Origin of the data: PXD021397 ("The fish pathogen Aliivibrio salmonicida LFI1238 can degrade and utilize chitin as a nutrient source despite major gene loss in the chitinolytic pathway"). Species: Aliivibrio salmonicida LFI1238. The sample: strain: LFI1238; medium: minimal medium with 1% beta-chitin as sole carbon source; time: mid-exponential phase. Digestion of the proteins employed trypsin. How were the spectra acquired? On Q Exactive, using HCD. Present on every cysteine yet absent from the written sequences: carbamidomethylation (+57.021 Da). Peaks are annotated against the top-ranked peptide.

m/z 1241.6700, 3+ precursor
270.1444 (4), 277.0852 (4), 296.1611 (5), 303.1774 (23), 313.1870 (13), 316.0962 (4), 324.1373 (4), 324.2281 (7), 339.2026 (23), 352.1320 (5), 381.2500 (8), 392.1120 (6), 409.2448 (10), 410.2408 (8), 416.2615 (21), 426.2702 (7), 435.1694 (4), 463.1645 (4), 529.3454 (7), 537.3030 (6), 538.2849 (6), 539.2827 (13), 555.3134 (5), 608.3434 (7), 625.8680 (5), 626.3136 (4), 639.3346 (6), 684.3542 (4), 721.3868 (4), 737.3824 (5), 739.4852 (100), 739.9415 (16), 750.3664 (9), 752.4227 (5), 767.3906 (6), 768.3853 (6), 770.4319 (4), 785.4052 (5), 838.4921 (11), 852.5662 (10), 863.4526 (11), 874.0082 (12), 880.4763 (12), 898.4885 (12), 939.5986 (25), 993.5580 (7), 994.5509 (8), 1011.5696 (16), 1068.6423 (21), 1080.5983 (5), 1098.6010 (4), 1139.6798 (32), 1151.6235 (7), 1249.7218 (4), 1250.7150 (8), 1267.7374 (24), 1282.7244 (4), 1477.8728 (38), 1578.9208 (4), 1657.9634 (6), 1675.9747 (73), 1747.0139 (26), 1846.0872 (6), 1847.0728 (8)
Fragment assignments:
* 270.1444 = int(APT)
* 277.0852 = int(EM[Oxidation])
* 296.1611 = b3-NH3
* 303.1774 = y3
* 313.1870 = b3
* 324.2281 = int(IPL)
* 339.2026 = int(PIQ)
* 352.1320 = int(M[Oxidation]GF)
* 392.1120 = int(DEM[Oxidation])
* 409.2448 = b4-NH3
* 410.2408 = int(PIQA)
* 416.2615 = y4
* 426.2702 = b4
* 529.3454 = y5
* 537.3030 = b5-H2O
* 538.2849 = b5-NH3
* 539.2827 = int(PIQAE)
* 555.3134 = b5
* 608.3434 = int(PTPIQA)
* 626.3136 = int(PIQAES)
* 684.3542 = b6
* 739.4852 = y7
* 767.3906 = b7-H2O
* 785.4052 = b7
* 838.4921 = y16++
* 852.5662 = y8
* 874.0082 = y17++
* 880.4763 = b8-H2O
* 898.4885 = b8
* 939.5986 = y9
* 993.5580 = b9-H2O
* 994.5509 = b9-NH3
* 1011.5696 = b9
* 1068.6423 = y10
* 1080.5983 = b10-H2O
* 1098.6010 = b10
* 1139.6798 = y11
* 1151.6235 = b11-H2O
* 1249.7218 = y12-H2O
* 1250.7150 = y12-NH3
* 1267.7374 = y12
* 1282.7244 = b12
* 1477.8728 = y14
* 1578.9208 = y15
* 1657.9634 = y16-H2O
* 1675.9747 = y16
* 1747.0139 = y17
* 1846.0872 = y18
Match: QLALEETLLSALDEM[Oxidation]GFVAPTPIQAESIPLLLAGR
Assignment confidence: confident, 99%
Competing matches: n/a
Mods: oxidation on M15
Chemical formula: C167H276N40O53S
Monoisotopic mass: 3721.9852 Da
Cleavages seen: 23 of 34
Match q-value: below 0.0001
Source protein: ATP-dependent RNA helicase DeaD (deaD, B6ER63)
Protein positions: 10-44
Measured neutral mass: 3721.988 Da
Residues whose order the peaks leave open: Q1-A3, A11-L12, D13-F17, P22-I23, P29-L30, A33-R35